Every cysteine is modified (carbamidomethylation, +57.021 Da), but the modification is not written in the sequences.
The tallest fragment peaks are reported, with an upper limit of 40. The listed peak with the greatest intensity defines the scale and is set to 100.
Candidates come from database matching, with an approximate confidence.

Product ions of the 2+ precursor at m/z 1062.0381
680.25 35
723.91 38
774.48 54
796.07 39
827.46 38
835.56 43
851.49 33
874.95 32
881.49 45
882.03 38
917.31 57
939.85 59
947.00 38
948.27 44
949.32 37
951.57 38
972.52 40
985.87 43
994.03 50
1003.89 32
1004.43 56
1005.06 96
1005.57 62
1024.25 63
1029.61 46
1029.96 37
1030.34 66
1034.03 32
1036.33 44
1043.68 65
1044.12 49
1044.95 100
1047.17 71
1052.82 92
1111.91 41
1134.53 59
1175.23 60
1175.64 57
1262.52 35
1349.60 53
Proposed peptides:
* VFDTTLRDGEQSPGATLTSK (confidence 0.90)
Modifications: none; Monoisotopic mass: 2122.0542 Da; Mass error: +3.5 ppm; Explained intensity: 27%; Order taken from the database: V1-D3, T4-D8, P13-K20
Ion assignments:
- 723.91: y14++ or b13++
- 774.48: y8
- 881.49: y17++
- 948.27: b8
- 1005.57: b9
- 1052.82: parent-H2O++
- 1134.53: b10
- 1175.64: y12
- 1262.52: b11
- 1349.60: b12

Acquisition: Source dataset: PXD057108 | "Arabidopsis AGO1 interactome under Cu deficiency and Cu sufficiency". The sample is from Arabidopsis thaliana. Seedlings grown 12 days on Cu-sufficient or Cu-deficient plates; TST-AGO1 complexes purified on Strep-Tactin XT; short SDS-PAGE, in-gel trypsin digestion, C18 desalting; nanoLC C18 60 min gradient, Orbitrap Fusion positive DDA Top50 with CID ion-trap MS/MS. The sample: strain: Col-0; material: seedlings; time: 12 days growth; extract: Strep-Tactin affinity purification of TST-AGO1 complexes. The enzyme used for digestion was trypsin. MS2 spectra: CID, acquired on Orbitrap Fusion. Expect fragment mass errors of up to 0.5 m/z.